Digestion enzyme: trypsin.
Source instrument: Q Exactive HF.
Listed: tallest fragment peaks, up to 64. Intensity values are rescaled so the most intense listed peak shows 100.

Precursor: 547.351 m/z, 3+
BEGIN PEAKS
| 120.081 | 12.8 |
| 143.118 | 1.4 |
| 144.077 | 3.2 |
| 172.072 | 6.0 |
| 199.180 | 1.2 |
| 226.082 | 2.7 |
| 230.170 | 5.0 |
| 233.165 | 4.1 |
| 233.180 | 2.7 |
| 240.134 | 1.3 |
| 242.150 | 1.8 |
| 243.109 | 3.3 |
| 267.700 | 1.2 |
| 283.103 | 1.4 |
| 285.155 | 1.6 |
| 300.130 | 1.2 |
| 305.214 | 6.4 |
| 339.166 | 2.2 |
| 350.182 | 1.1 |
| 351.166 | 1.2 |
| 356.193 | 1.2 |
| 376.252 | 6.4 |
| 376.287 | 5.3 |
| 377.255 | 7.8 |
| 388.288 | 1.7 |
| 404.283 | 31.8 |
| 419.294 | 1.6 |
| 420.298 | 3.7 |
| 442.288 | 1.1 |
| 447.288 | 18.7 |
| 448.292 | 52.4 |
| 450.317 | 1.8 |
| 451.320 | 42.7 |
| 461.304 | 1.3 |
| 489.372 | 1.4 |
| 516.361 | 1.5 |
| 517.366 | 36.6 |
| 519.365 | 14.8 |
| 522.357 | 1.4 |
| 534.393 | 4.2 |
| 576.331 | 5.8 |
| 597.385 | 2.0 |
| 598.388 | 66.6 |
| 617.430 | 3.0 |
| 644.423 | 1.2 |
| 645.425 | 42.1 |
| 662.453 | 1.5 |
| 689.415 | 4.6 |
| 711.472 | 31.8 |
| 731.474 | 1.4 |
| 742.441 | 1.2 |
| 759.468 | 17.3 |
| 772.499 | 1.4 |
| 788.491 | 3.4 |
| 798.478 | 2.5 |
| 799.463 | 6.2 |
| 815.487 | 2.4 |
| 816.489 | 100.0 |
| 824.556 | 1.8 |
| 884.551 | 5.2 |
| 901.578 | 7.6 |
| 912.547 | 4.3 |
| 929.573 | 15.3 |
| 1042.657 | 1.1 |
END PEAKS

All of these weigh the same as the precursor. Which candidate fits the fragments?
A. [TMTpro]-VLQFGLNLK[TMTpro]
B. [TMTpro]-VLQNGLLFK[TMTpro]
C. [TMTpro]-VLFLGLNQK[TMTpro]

Answer: B

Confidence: probable
Other candidates: [TMTpro]-VIQNGILFK[TMTpro] (unlikely)
Fragment annotation (best match): y1 (451.320) | y2 (598.388) | y3 (711.472) | y4 (824.556) | b1 (404.283) | b2 (517.366) | b3 (645.425) | b4 (759.468) | b5 (816.489) | b6 (929.573) | b7 (1042.657) | b4-17 (742.441) | b5-18 (798.478) | b5-17 (799.463) | b6-17 (912.547) | a1 (376.287) | a2 (489.372) | a3 (617.430) | a4 (731.474) | a5 (788.491) | a6 (901.578) | internal-NG-28 (144.077) | internal-NG (172.072) | internal-LQ (242.150) | internal-QN (243.109) | internal-NGL (285.155) | internal-QNG (300.130) | internal-LQN (356.193) | immonium F (120.081) | cleaved tag (305.214)